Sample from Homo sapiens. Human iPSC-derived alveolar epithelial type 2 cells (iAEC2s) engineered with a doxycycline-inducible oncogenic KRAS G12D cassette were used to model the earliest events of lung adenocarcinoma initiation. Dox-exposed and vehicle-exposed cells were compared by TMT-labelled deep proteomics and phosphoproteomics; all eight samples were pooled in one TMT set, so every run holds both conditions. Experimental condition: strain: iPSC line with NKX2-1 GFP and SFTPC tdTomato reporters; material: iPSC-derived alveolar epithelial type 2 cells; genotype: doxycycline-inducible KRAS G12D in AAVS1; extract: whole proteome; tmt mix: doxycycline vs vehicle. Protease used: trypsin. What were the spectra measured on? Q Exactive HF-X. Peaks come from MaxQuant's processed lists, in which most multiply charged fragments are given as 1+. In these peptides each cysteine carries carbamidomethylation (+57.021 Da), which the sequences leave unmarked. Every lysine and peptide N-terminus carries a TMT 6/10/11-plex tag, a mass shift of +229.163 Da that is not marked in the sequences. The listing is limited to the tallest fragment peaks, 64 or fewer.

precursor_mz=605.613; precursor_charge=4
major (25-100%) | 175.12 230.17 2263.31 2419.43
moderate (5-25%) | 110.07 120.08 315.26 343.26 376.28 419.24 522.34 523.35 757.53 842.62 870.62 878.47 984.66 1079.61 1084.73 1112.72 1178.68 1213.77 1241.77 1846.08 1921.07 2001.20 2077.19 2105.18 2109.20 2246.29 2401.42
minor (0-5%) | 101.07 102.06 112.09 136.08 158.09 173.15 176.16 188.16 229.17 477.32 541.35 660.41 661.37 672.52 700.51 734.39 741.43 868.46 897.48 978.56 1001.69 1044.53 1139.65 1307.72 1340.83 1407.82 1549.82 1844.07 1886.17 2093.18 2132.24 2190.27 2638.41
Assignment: IKGLNQEVTSKDMLR (secure, 99%)
Modifications: only the fixed ones
Elemental formula: C97[13C]12H190N25[15N]3O30S
Calculated monoisotopic mass: 2418.4237 Da
Share of listed intensity explained: 59%
Cleavages seen: 13 of 14
From protein: Coiled-coil domain-containing protein 32 (CCDC32, Q9BV29)
Protein's organism: Homo sapiens
Observed mass: 2418.423 Da
Residues the ladder does not order: S10-K11
Explained peaks: 175.12 = y1 | 419.24 = y3 | 978.56 = y6 | 1079.61 = y7 | 1178.68 = y8 | 1307.72 = y9 | 1549.82 = y11 | 2077.19 = y14 | 343.26 = b1 | 700.51 = b2 | 757.53 = b3 | 870.62 = b4 | 984.66 = b5 | 1112.72 = b6 | 1241.77 = b7 | 1340.83 = b8 | 1886.17 = b11 | 2001.20 = b12 | 2132.24 = b13 | 158.09 = y1-NH3 | 315.26 = a1 | 672.52 = a2 | 842.62 = a4 | 1084.73 = a6 | 1213.77 = a7 | 2419.43 = precursor | 661.37 = int TSKD | 101.07 = Q immonium | 102.06 = E immonium | 112.09 = R-NH3 immonium | 230.17 = cleaved tag